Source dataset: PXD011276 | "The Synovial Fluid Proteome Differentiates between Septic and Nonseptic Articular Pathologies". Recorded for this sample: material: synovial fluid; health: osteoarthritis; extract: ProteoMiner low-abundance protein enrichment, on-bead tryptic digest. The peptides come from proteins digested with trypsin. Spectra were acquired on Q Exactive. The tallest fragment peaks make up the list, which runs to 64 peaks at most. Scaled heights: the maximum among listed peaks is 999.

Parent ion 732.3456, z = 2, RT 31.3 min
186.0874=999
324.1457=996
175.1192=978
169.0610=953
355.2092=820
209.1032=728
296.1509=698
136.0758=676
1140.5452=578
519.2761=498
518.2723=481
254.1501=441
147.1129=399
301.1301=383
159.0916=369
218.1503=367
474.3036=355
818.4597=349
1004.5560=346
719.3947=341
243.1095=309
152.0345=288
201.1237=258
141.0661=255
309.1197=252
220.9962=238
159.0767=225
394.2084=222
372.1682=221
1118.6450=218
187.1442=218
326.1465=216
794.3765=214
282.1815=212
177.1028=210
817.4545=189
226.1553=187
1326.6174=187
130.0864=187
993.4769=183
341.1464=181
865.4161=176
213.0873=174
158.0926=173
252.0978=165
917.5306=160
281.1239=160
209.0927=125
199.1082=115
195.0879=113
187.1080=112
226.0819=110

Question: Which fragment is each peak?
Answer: 175.1192 (y1), 794.3765 (y8), 865.4161 (y9), 993.4769 (y10), 1140.5452 (y11), 1326.6174 (y12), 324.1457 (b2), 158.0926 (y1-NH3), 296.1509 (a2), 136.0758 (imm. Y), 159.0916 (imm. W)

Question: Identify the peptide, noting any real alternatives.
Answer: HWFQAGYSPSGAR
Certainty: 99%

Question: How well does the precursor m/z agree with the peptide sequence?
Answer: With a calculated m/z of 732.3444, the error comes to +1.7 ppm.

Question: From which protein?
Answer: Lysyl oxidase homolog (LOX, A0A3Q2H482), residues 123 to 135.